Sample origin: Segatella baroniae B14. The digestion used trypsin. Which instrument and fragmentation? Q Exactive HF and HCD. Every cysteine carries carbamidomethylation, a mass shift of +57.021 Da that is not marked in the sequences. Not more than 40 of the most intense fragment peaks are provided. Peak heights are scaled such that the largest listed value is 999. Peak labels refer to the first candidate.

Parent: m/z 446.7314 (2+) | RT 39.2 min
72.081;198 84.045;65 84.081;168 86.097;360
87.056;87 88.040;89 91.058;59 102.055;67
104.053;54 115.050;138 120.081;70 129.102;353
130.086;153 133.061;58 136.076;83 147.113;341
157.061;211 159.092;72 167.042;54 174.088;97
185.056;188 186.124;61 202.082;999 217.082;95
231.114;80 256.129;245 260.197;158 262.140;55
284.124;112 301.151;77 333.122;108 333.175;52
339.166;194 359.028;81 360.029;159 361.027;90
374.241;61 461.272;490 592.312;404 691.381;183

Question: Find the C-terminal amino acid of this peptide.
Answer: Lysine (K)

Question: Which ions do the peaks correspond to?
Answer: 72.081 imm(V), 84.081 imm(K-NH3), 86.097 imm(L/I), 87.056 imm(N), 104.053 imm(M), 129.102 y1-H2O, 130.086 y1-NH3, 147.113 y1, 174.088 a2, 185.056 b2-NH3, 202.082 b2, 231.114 int(VM), 260.197 y2, 284.124 b3-NH3, 301.151 b3, 333.122 int(MSN), 374.241 y3, 461.272 y4, 592.312 y5, 691.381 y6

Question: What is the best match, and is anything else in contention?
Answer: SNVMSNLK
Assignment confidence: almost certain
Also possible: n/a